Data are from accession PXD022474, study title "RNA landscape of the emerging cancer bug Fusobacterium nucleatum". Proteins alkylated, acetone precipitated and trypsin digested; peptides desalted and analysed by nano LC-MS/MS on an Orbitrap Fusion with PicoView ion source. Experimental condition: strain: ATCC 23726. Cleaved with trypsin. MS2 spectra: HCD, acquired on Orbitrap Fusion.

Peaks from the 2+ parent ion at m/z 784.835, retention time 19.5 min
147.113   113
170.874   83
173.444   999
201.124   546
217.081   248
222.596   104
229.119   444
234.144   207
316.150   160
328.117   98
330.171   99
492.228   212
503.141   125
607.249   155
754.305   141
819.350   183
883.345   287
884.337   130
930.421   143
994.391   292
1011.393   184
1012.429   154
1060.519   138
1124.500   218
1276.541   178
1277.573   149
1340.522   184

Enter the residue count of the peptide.
Length: 13 residues.

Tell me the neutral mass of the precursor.
With 1.00728 as the proton mass, (m/z − 1.00728) × 2 = 1567.655 Da.

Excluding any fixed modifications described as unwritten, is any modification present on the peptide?
Yes, list oxidation on M8.

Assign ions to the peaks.
  147.113 y1 +K
  234.144 y2 +S
  492.228 y4 +EE
  607.249 y5 +D
  754.305 y6 +M[+15.9949]
  883.345 y7 +E
  1011.393 y8 +Q
  229.119 b2 +VE
  316.150 b3 +S
  201.124 a2
  217.081 int. ES

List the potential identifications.
VESELQEM[+15.9949]DEESK, 0.99

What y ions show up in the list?
y1, y2, y4, y5, y6, y7 and y8.

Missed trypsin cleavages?
None.

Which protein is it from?
Ribosome-binding ATPase YchF (ychF, D5RB30), residues 241 to 253.